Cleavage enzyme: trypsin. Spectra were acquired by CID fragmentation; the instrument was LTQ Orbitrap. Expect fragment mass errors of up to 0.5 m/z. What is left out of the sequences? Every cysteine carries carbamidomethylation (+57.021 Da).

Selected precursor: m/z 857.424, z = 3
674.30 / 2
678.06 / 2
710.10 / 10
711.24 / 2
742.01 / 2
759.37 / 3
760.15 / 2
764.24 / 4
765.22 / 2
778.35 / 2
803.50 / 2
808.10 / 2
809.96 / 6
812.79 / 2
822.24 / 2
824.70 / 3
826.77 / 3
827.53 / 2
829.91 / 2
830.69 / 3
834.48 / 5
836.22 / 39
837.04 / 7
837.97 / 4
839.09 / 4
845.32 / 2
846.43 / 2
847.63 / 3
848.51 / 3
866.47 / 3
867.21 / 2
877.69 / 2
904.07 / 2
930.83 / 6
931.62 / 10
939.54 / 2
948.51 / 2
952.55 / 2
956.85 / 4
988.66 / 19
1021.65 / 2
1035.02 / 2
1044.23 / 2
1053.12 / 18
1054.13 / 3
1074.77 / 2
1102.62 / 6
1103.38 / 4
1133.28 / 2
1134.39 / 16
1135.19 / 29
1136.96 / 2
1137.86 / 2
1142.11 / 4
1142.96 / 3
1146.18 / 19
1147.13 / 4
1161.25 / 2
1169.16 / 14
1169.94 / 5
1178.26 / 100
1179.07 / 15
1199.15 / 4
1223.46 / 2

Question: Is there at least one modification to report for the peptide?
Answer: Yes, the peptide has oxidation on M19.

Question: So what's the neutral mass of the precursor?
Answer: With 1.00728 as the proton mass, (m/z − 1.00728) × 3 = 2569.250 Da.

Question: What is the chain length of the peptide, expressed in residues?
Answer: 22 residues long.

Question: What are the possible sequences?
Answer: SKSYEDELTVARENALAEM(+15.99)EIR 99%

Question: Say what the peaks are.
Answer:
1178.26: y20^2
1135.19: b10-17
988.66: y17^2
1053.12: y18^2 or b9
1134.39: y19^2 or b10-18
1169.16: y20-18^2
710.10: b6
809.96: y14^2
764.24: y6
759.37: y13^2
866.47: y15^2
674.30: y11^2
711.24: b6 isotope
765.22: y6 isotope

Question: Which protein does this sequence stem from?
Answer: UPF0145 protein C8U37_1214 (C8U37_1214, A0A2T5ICS8), residues 47 to 68.

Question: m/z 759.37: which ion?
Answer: The signal at m/z 759.37 is annotated y13^2: the last 13 residues (VARENALAEMEIR), charge 2+.